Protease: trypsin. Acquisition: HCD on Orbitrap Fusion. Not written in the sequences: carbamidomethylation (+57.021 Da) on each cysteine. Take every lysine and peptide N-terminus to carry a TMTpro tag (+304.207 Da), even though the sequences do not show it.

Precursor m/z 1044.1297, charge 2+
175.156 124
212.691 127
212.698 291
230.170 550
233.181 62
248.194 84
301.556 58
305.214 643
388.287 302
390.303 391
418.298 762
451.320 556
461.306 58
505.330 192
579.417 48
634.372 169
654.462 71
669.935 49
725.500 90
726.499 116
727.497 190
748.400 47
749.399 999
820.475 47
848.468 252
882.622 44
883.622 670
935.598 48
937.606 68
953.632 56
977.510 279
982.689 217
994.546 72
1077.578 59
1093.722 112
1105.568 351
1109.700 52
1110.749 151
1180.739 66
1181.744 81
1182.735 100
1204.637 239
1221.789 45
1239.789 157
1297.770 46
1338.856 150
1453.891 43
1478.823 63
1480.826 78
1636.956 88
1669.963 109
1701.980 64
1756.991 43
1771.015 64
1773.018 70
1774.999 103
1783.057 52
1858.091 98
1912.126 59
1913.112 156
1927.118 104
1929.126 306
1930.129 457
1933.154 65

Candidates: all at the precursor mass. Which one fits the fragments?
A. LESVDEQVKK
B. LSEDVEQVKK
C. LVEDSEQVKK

B = LSEDVEQVKK.

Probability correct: 99%
Annotation:
451.320 → y1
883.622 → y2
982.689 → y3
1110.749 → y4
1239.789 → y5
1338.856 → y6
669.935 → y6(2+)
1453.891 → y7
1669.963 → y9
418.298 → b1
505.330 → b2
634.372 → b3
749.399 → b4
848.468 → b5
977.510 → b6
1105.568 → b7
1204.637 → b8
1093.722 → y4-NH3
1221.789 → y5-H2O
390.303 → a1
820.475 → a5
1077.578 → a7
305.214 → intact tag